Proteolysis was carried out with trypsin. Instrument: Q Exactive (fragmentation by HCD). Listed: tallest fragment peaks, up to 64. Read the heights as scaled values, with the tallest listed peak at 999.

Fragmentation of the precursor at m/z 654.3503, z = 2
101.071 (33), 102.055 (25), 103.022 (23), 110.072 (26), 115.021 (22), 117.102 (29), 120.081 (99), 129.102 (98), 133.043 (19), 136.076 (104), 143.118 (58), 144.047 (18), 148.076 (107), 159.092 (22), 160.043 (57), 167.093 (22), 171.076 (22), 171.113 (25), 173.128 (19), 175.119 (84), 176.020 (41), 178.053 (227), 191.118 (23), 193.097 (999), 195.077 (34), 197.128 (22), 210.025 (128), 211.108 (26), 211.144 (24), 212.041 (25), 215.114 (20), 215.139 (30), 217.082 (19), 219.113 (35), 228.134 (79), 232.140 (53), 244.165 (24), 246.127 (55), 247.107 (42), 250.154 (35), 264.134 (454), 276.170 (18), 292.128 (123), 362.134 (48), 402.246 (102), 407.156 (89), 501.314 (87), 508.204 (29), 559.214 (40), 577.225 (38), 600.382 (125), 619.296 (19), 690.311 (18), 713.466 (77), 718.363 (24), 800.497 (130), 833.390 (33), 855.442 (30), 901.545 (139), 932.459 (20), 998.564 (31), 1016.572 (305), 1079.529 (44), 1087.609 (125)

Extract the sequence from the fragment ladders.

The precursor at m/z 654.3503, charge 2+, has a neutral mass of 1306.686 Da.

We read the y series from the C-terminus, starting from water plus a proton (19.018):
y1 175.119: +156.101 = R
y2 232.140: +57.021 = G
y4 402.246: +170.106 = a gap that fits A + V, or G + L/I (order open)
y5 501.314: +99.068 = V
y6 600.382: +99.068 = V
y7 713.466: +113.084 = L/I
y8 800.497: +87.031 = S
y9 901.545: +101.048 = T
y10 1016.572: +115.027 = D
y11 1087.609: +71.037 = A
The gap from the last y ion to the whole peptide (MH+) is 220.08, which corresponds to Y with the terminal +57.02

b ions, from the N-terminus, starting at a proton (1.007):
b2 292.128: +291.121 = a gap that fits Q + Y (order open)
b3 407.156: +115.028 = D
b4 508.204: +101.048 = T

Combined: [Carbamidomethyl]-YADTSLVV{170.106}GR. These steps give only the mass of each gap. Mass does not tell L from I, so L stands for either.

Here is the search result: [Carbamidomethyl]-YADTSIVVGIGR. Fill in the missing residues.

- GI: calculated 170.106, observed 170.106
Whole peptide: calculated 1306.688 Da, measured 1306.686.

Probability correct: 85%
Identified fragments: immonium Y = 136.08, int(GI-CO) = 143.12, int(GI) = 171.11, y1 = 175.12, a1 = 193.10, y2-NH3 = 215.11, int(DT) = 217.08, int(GIG) = 228.13, y2 = 232.14, a2 = 264.13, b2 = 292.13, y4 = 402.25, b3 = 407.16, y5 = 501.31, b4 = 508.20, b5-H2O = 577.23, y6 = 600.38, b6-H2O = 690.31, y7 = 713.47, y8 = 800.50, y9 = 901.55, y10-H2O = 998.56, y10 = 1016.57, y11 = 1087.61